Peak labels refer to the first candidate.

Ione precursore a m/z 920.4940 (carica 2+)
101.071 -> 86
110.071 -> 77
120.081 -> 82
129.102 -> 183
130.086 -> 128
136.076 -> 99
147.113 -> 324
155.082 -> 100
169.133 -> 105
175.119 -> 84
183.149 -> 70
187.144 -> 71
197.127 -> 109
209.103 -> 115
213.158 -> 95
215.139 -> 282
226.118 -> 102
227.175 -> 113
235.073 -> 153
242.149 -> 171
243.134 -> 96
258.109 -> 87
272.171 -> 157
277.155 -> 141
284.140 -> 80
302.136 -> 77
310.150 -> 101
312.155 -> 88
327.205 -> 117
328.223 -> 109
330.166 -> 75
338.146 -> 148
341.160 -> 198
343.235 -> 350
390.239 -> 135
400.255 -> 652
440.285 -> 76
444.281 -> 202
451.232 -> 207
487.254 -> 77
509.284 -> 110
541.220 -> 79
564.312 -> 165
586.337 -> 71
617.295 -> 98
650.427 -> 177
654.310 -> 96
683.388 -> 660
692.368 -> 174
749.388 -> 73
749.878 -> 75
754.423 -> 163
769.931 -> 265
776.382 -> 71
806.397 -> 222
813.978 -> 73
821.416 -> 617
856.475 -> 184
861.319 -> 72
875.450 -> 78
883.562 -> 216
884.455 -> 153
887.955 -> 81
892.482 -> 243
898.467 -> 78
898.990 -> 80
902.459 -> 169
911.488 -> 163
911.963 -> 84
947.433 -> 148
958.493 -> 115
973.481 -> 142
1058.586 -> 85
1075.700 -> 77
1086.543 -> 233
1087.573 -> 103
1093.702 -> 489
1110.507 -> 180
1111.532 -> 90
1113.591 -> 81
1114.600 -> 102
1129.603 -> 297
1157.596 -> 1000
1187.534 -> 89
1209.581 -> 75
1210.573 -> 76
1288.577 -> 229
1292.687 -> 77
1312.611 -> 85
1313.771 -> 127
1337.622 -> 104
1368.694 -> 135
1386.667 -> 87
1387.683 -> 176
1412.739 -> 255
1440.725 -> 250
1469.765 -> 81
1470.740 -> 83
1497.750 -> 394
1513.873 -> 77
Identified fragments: 129.10 -> y1-H2O, 130.09 -> y1-NH3, 147.11 -> y1, 155.08 -> b2-H2O, 302.14 -> b3, 341.16 -> internal-PWG, 343.24 -> y3, 400.26 -> y4, 586.34 -> y5, 683.39 -> y6, 749.39 -> b14++, 754.42 -> y7, 769.93 -> y14++, 911.49 -> precursor-H2O++, 973.48 -> b9, 1086.54 -> b10, 1129.60 -> a11, 1157.60 -> b11, 1412.74 -> a13, 1440.73 -> b13, 1469.77 -> a14, 1497.75 -> b14
Assignment: TAELREAMALAPWGPVK
Chance of being right: 99%
PTMs: none | Elemental formula: C83H134N22O23S | Theoretical neutral mass: 1838.9713 Da | Explained intensity: 38% | Backbone bonds with an ion: 8 of 16
Probably mixed in: TLIAEGYPIPTKLPLSK, 2+, precursor 921.04. Ions: 215.14 -> b2, 328.22 -> b3, 444.28 -> y4, 883.56 -> y8, 1093.70 -> y10

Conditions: Sample details: run type: standard. Fragmentation was done with HCD. Source: synthetic peptides.